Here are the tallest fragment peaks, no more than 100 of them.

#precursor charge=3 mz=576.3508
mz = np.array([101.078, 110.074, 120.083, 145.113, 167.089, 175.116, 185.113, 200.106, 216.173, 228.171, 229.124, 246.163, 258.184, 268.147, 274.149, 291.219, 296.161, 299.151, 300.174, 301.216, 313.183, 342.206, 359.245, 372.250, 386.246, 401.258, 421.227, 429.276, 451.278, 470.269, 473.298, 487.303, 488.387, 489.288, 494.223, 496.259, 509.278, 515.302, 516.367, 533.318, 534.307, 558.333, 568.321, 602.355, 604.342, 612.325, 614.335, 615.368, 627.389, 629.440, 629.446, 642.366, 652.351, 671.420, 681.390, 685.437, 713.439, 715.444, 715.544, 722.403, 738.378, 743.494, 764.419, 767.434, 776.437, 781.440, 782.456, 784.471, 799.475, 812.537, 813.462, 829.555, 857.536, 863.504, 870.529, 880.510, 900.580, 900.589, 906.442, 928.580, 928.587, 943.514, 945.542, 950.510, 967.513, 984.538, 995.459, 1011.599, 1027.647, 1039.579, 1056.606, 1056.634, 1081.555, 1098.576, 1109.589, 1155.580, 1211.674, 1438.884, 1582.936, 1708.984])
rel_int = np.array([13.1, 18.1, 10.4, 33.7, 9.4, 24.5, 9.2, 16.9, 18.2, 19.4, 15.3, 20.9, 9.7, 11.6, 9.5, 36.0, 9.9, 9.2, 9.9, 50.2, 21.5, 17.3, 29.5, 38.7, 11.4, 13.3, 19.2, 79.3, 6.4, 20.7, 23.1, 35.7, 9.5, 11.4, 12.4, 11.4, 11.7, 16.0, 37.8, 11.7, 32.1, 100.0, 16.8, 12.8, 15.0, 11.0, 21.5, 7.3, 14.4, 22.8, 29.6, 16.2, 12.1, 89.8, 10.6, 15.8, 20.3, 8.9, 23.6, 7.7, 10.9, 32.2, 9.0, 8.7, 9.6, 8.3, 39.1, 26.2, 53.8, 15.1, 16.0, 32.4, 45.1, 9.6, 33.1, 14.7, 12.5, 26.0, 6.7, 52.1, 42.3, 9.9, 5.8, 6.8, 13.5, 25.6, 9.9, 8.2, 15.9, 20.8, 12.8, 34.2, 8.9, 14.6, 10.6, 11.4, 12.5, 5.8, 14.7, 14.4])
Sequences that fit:
1. (itraq4)-VK(itraq4)INNAQLAQIAR	99%
Chemical formula: C70[13C]6H135N23[15N]2O20 | Monoisotopic mass: 1726.0457 Da | Share of listed intensity explained: 45% | Source protein: Peptidylprolyl isomerase (DN052_02395, A0A2W1K5D3) | Position in protein: 510-522 | Neutral mass: 1726.031 Da
Annotation: 175.116 = y1 +R, 359.245 = y3 +IA, 487.303 = y4 +Q, 558.333 = y5 +A, 671.420 = y6 +L, 799.475 = y7 +Q, 870.529 = y8 +A, 984.538 = y9 +N, 1098.576 = y10 +N, 1211.674 = y11 +I, 516.367 = b2 +(itraq4)-VK(itraq4), 629.446 = b3 +I, 743.494 = b4 +N, 372.250 = b4(2+), 857.536 = b5 +N, 429.276 = b5(2+), 928.580 = b6 +A, 1056.634 = b7 +Q, 229.124 = y2-17, 342.206 = y3-17, 470.269 = y4-17, 782.456 = y7-17, 967.513 = y9-17, 1081.555 = y10-17, 488.387 = a2, 900.580 = a6, 313.183 = internal AQL

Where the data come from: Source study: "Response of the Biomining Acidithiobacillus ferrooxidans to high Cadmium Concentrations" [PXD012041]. The specimen is from Acidithiobacillus ferrooxidans ATCC 53993. Sample details: strain: ATCC 53993; material: cells; itraq mix: control (114), adapted to 100 mM CdSO4 (115), 60 min shock in 75 mM CdSO4 (116). The peptides result from digestion with trypsin. The data come from TripleTOF 5600.